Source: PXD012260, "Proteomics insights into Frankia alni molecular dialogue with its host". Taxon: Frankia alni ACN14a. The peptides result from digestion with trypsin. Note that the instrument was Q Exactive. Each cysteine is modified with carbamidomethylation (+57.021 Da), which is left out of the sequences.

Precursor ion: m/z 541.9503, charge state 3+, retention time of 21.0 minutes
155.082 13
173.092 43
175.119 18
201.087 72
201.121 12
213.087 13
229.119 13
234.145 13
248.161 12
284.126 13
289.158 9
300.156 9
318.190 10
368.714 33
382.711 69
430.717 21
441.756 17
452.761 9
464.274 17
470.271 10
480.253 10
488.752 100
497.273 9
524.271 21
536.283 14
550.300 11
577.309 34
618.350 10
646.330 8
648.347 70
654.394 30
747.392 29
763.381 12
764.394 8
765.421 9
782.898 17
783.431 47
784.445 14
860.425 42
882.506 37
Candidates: {"RRPAPGEPDAPFGTR": "high, 99%"}
Molecular formula: C70H110N24O21
Monoisotopic mass: 1622.8277 Da
Precursor mass error: +0.8 ppm
Cleavages seen: 7 of 14
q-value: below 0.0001
From protein: Aspartyl/glutamyl-tRNA(Asn/Gln) amidotransferase subunit B (gatB, Q0RDI4)
Taxon: Frankia alni
Identified fragments:
b(9)++: 488.75
y(6): 648.35
b(7)++: 382.71
y(8): 860.43
y(5): 577.31
b(7)-NH3: 747.39
b(10)++: 524.27
y(8)++: 430.72
y(1): 175.12
b(4)-NH3: 464.27
internal PG: 155.08
internal PD: 213.09
internal PGE: 284.13
b(6)-NH3: 618.35
y(4): 480.25
b(6)++: 318.19
y(5)++: 289.16
b(12)++: 646.33